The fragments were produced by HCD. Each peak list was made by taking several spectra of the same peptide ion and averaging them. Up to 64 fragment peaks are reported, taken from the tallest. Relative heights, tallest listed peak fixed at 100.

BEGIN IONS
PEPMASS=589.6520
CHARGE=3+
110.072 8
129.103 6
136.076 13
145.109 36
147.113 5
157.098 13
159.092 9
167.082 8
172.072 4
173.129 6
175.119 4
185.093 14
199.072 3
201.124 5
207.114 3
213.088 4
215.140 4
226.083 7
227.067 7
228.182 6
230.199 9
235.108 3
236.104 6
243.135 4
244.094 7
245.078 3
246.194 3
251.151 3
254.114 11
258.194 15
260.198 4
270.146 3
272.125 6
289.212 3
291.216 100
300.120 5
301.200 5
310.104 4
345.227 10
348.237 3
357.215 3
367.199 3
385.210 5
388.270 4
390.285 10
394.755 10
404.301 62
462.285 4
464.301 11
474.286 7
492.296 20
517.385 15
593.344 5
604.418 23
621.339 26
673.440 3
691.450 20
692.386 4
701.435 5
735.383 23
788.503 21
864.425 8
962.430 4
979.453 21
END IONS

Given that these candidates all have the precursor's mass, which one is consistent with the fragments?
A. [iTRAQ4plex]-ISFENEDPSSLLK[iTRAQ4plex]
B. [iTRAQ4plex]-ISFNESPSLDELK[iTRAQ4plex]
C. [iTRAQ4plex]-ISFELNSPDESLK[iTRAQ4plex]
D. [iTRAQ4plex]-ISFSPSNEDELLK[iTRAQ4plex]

[iTRAQ4plex]-ISFENEDPSSLLK[iTRAQ4plex], labeled A. Looking at matched b and y ions, we get 14 for A, 6 for B, 7 for C and 6 for D.

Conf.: 99%
Peak labels:
* 145.11 = intact tag
* 157.10 = int(PS-CO)
* 167.08 = int(PS-H2O)
* 173.13 = int(SL-CO)
* 185.09 = int(PS)
* 201.12 = int(SL)
* 207.11 = int(SF-CO)
* 213.09 = int(DP)
* 226.08 = int(EN-H2O)
* 227.07 = int(ED-H2O)
* 230.20 = a1
* 235.11 = int(SF)
* 244.09 = int(EN)
* 245.08 = int(ED)
* 254.11 = int(PSS-H2O)
* 258.19 = b1
* 272.13 = int(PSS)
* 291.22 = y1
* 300.12 = int(DPS)
* 345.23 = b2
* 385.21 = int(PSSL)
* 394.76 = y6²⁺
* 404.30 = y2
* 464.30 = a3
* 474.29 = b3-H2O
* 492.30 = b3
* 517.39 = y3
* 593.34 = a4
* 604.42 = y4
* 621.34 = b4
* 673.44 = y5-H2O
* 691.45 = y5
* 735.38 = b5
* 788.50 = y6
* 864.43 = b6
* 962.43 = b7-NH3
* 979.45 = b7